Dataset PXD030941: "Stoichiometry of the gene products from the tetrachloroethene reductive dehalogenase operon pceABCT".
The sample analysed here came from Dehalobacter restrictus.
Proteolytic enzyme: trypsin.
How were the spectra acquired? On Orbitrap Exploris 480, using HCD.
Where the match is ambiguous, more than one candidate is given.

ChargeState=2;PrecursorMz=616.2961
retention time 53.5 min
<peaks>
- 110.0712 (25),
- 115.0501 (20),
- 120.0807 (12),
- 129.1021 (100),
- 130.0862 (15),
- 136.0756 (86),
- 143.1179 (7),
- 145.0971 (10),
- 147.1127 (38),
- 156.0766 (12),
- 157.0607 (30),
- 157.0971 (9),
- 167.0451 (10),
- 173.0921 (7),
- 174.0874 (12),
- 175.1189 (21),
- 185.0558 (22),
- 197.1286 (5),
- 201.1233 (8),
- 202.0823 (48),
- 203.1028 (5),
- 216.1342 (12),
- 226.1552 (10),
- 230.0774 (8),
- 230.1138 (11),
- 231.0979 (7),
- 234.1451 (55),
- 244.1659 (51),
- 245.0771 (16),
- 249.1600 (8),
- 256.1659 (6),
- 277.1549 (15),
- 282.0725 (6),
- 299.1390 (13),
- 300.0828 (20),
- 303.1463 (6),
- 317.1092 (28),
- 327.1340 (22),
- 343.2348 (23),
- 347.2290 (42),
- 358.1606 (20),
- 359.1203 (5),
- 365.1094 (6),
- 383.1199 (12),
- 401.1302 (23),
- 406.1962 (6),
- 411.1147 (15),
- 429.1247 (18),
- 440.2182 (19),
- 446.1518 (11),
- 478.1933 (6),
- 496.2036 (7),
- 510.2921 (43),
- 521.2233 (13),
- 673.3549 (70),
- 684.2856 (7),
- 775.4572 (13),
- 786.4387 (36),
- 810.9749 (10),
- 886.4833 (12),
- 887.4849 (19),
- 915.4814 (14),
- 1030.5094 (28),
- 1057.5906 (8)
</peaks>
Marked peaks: 147.1127 -> y(1) +K, 234.1451 -> y(2) +S, 347.2290 -> y(3) +L, 510.2921 -> y(4) +Y, 673.3549 -> y(5) +Y, 786.4387 -> y(6) +I, 915.4814 -> y(7) +E, 1030.5094 -> y(8) +D, 202.0823 -> b(2) +SN, 317.1092 -> b(3) +D, 446.1518 -> b(4) +E, 129.1021 -> y(1)-H2O, 130.0862 -> y(1)-NH3, 216.1342 -> y(2)-H2O, 185.0558 -> b(2)-NH3, 300.0828 -> b(3)-NH3, 429.1247 -> b(4)-NH3, 174.0874 -> a(2), 201.1233 -> internal LS, 230.0774 -> internal ND, 245.0771 -> internal DE, 249.1600 -> internal IY-CO, 277.1549 -> internal IY, 299.1390 -> internal YY-CO, 327.1340 -> internal YY, 358.1606 -> internal DEI, 359.1203 -> internal NDE, 406.1962 -> internal EIY, 440.2182 -> internal IYY, 521.2233 -> internal DEIY, 136.0756 -> imm(Y)
Peptide matches:
  SNDEIYYLSK (confident)
PTMs: none
Molecular formula: C55H82N12O20
Calculated mass: 1230.5768 Da
Intensity explained: 66%
Order taken from the database: S1-N2